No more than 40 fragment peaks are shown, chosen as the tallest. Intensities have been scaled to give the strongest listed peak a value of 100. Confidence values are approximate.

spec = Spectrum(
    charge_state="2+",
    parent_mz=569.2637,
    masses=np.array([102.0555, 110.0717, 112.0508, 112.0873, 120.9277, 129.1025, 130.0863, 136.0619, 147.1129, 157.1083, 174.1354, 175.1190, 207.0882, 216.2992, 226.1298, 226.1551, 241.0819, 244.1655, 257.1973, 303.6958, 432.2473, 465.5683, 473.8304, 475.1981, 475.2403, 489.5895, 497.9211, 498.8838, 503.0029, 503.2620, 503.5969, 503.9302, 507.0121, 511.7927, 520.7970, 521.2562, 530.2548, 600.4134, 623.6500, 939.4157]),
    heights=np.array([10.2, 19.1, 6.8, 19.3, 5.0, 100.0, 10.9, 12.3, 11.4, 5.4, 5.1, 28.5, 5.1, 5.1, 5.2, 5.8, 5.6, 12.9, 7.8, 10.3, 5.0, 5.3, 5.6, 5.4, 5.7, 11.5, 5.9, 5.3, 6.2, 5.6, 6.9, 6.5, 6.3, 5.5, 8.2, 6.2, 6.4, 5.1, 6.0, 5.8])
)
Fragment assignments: none made
Call: unidentified
Observed mass: 1136.513 Da

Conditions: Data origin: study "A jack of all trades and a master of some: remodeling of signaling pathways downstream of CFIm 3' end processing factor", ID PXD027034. The sample was taken from Homo sapiens. Sample details: material: cultured cells (cell line). Instrument for these spectra: Q Exactive HF.